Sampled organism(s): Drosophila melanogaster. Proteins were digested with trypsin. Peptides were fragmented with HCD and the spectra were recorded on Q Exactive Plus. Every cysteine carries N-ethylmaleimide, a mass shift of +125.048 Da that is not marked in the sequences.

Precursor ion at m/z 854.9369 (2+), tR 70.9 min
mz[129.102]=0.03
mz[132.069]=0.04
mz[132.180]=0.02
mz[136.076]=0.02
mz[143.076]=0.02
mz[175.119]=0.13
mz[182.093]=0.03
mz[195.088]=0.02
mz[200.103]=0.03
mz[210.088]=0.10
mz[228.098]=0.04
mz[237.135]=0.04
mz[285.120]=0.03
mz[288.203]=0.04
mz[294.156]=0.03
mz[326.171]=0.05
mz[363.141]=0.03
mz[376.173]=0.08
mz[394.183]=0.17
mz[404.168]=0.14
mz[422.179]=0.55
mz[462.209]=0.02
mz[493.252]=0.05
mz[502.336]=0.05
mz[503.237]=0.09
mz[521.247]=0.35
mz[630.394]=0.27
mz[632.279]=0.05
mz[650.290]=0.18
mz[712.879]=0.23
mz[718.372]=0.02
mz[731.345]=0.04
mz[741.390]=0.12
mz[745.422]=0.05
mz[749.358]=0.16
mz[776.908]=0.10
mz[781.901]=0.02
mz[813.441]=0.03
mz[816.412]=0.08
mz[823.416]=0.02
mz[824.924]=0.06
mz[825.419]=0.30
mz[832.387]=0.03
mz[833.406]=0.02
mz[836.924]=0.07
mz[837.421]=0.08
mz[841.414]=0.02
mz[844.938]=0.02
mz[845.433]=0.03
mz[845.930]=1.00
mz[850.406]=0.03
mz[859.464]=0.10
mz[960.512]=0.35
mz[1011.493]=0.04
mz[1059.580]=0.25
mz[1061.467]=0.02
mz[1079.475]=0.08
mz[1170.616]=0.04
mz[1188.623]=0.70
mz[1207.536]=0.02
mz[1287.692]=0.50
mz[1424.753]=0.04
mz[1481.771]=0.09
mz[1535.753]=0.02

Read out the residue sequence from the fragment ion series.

Taking the precursor at m/z 854.9369 with its charge of 2+, we get a neutral mass of 1707.859 Da.

From a start of water plus a proton (19.018), the y ions read from the C-terminal end:
y1 175.119: +156.101 = R
y2 288.203: +113.084 = L/I
y4 502.336: +214.133 = a mass that would fit L/I + T
y(n) 630.394: +128.058 = a mass that would fit Q, or A + G
y(n) 745.422: +115.028 = D
y(n) 859.464: +114.042 = N
y(n) 960.512: +101.048 = T
y(n) 1059.580: +99.068 = V
y(n) 1188.623: +129.043 = E
y(n) 1287.692: +99.069 = V
y(n) 1424.753: +137.061 = H
y(n) 1481.771: +57.018 = G
Intact peptide (MH+) less the final y ion: 227.10 = a gap, left open

The b ladder begins at 1.007 (a proton) and is read from the N-terminus:
b(n) 228.098: +227.091 = a gap, left open
b(n) 285.120: +57.022 = G
b(n) 422.179: +137.059 = H
b(n) 521.247: +99.068 = V
b(n) 650.290: +129.043 = E
b(n) 749.358: +99.068 = V
b(n) 850.406: +101.048 = T
b(n) 1079.475: +229.069 = a mass that would fit D + N
b(n) 1207.536: +128.061 = a mass that would fit Q, or A + G

These singly charged ions give only part of the sequence: {227.091}GHVEVTND{128.061}{214.133}LR. Mass does not tell L from I, so L stands for either.

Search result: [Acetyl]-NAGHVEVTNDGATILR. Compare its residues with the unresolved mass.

[Acetyl]-NA weighs 227.091, for the gap of 227.091.
GA weighs 128.059, for the gap of 128.061.
TI weighs 214.132, for the gap of 214.133.
Total: 1707.854 Da calculated, 1707.859 Da from the precursor.

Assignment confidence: probable, 85%
Peak identities: y1 (175.119), internal GH (195.088), a2 (200.103), b2-H2O (210.088), b2 (228.098), internal HV (237.135), b3 (285.120), y2 (288.203), internal GHV (294.156), a4 (394.183), b4-H2O (404.168), b4 (422.179), a5 (493.252), y4 (502.336), b5-H2O (503.237), b5 (521.247), y6 (630.394), b6-H2O (632.279), b6 (650.290), y13++ (712.879), b7-H2O (731.345), y14++ (741.390), y7 (745.422), b7 (749.358), y15++ (776.908), prec-H2O++ (845.930), b8 (850.406), y8 (859.464), y9 (960.512), y10 (1059.580), b10-H2O (1061.467), b10 (1079.475), y11-H2O (1170.616), y11 (1188.623), b12 (1207.536), y12 (1287.692), y13 (1424.753), y14 (1481.771)